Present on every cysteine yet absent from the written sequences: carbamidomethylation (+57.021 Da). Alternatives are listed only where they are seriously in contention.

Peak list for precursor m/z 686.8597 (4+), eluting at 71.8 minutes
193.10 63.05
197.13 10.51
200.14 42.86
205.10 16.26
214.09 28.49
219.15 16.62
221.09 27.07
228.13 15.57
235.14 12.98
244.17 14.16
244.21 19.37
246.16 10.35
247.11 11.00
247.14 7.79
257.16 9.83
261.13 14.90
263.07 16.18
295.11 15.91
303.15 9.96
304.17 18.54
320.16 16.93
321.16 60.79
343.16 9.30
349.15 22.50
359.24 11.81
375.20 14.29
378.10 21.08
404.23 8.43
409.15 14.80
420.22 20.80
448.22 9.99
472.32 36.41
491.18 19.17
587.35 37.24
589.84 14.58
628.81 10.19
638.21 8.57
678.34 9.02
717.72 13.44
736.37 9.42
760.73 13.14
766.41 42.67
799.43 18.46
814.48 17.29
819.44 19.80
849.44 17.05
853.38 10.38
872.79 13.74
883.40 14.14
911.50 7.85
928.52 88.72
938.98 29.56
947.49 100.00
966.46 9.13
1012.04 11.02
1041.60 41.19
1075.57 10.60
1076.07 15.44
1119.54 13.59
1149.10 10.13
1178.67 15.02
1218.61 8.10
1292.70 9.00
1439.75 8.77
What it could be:
1) GAGYVFGAKPVEEFNHINNIDLIAR [99%]
Modifications: none | Elemental formula: C125H190N34O36 | Calculated mass: 2743.4082 Da | Precursor mass error: +0.5 ppm | Matched intensity: 72% | Backbone bonds with an ion: 15 of 24 | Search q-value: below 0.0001 | Taxon: Entamoeba histolytica | Precursor neutral mass: 2743.410 Da | Stretches of unproven order: G1-A2, G3-Y4, G7-K9, P10-V11, E12-F14, N19-I20, A24-R25
Annotated peaks: int GY-CO = 193.10, int PV = 197.13, int AK = 200.14, int FG = 205.10, int VF-CO = 219.15, int GY = 221.09, int IN = 228.13, y2 = 246.16, int VF = 247.14, int GAK = 257.16, int VFG = 304.17, int GYV = 320.16, a4 = 321.16, int NID = 343.16, b4 = 349.15, y3 = 359.24, int VFGA = 375.20, int FGAK = 404.23, a5 = 420.22, b5 = 448.22, y4 = 472.32, y5 = 587.35, y10++ = 589.84, y20+++ = 766.41, y21+++ = 799.43, y7 = 814.48, y14++ = 849.44, y23+++ = 872.79, y8-NH3 = 911.50, y8 = 928.52, y16-NH3++ = 938.98, y16++ = 947.49, y9 = 1041.60, y19++ = 1075.57, y19++ 13C = 1076.07, y20++ = 1149.10, y10 = 1178.67, y11 = 1292.70

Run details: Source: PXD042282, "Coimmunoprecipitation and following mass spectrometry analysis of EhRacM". Sample origin: Entamoeba histolytica HM-1:IMSS. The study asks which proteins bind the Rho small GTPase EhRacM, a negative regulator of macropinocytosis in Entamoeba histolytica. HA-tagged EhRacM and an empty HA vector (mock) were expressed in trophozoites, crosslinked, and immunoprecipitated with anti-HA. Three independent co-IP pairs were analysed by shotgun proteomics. Sample details: strain: HM-1:IMSS; material: trophozoites; genotype: HA-EhRacM overexpression; treatment: DSP crosslinking; medium: BIS medium; extract: anti-HA co-immunoprecipitation eluate. The protein sample was treated with trypsin for digestion. Spectra were acquired on Orbitrap Fusion Lumos.